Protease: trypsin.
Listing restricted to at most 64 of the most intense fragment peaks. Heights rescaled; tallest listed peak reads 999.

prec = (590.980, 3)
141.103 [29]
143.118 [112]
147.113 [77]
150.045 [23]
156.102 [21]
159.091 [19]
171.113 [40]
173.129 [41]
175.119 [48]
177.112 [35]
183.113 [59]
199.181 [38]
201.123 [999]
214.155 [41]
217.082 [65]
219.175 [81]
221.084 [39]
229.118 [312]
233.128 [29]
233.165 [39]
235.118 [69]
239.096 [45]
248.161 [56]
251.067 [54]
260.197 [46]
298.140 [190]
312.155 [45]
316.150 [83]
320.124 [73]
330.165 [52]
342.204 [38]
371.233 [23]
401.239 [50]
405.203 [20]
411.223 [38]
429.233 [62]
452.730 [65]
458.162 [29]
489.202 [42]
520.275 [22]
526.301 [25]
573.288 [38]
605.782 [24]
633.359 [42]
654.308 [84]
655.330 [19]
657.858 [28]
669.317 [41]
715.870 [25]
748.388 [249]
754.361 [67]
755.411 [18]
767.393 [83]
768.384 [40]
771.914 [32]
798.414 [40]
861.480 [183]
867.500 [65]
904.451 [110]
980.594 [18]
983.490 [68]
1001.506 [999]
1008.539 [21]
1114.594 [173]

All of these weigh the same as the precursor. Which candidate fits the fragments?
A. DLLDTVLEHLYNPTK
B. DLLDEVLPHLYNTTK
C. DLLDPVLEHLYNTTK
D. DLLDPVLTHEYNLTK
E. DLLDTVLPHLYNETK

E - DLLDTVLPHLYNETK. Matched fragment ions of the b and y series: 8 for A, 7 for B, 6 for C, 9 for D and 12 for E.

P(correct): 99%
Fragment ions: 147.113 -> y1, 201.123 -> a2, 217.082 -> internal DT, 229.118 -> b2, 235.118 -> internal PH, 248.161 -> y2, 298.140 -> internal DTV-H2O, 312.155 -> internal LDT-H2O, 316.150 -> internal DTV, 330.165 -> internal LDT, 342.204 -> b3, 429.233 -> internal LDTV, 452.730 -> y7++, 654.308 -> y5, 657.858 -> y11++, 767.393 -> y6, 771.914 -> y13++, 904.451 -> y7, 983.490 -> y8-H2O, 1001.506 -> y8, 1114.594 -> y9